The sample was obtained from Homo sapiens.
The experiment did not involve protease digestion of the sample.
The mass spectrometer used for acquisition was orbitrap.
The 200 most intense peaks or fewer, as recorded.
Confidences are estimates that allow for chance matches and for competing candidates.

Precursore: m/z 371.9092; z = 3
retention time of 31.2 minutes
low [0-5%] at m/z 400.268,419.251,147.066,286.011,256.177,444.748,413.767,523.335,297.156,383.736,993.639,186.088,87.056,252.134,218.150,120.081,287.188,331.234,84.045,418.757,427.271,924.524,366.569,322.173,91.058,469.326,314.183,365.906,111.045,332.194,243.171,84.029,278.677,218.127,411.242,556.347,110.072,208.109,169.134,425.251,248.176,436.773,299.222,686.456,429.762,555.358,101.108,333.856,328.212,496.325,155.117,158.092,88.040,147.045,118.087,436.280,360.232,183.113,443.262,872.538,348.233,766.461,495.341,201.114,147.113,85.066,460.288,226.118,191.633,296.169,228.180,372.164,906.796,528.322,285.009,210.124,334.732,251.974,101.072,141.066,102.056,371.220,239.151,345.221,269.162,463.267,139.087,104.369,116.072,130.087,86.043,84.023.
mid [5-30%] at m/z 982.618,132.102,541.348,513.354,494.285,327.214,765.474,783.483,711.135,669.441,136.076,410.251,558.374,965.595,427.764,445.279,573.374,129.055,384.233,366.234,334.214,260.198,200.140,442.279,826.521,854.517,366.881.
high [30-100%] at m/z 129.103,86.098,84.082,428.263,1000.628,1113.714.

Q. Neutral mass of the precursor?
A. The expression (m/z − 1.00728) × 3 evaluates to 1112.706 Da.

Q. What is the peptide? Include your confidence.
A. RVATLKNAKL (0.99)

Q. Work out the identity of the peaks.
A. imm K-NH3 84.08 | imm L/I 86.10 | imm N 87.06 | imm K 101.11 | y1 132.10 | int NA-CO 158.09 | int NA 186.09 | int AK 200.14 | a2 228.18 | b2-NH3 239.15 | y2-NH3 243.17 | b2 256.18 | y2 260.20 | y5-NH3++ 278.68 | y5++ 287.19 | a3 299.22 | int KNA 314.18 | b3 327.21 | y3 331.23 | p-H2O+++ 365.91 | p-NH3+++ 366.23 | p-NH3+++ isotope 366.57 | b7-NH3++ 383.74 | a4 400.27 | b4-H2O 410.25 | b8-H2O++ 418.76 | b8-NH3++ 419.25 | b8++ 427.76 | b4 428.26 | int KNAK 442.28 | y4 445.28 | a5 513.35 | b5-H2O 523.34 | b5 541.35 | y5-NH3 556.35 | y5 573.37 | b6 669.44 | y6 686.46 | b7-H2O 765.47 | b7-NH3 766.46 | b7 783.48 | a8 826.52 | b8 854.52 | b9-NH3 965.60 | b9 982.62 | p 1113.71

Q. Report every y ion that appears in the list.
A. y1, y2, y3, y4, y5 and y6.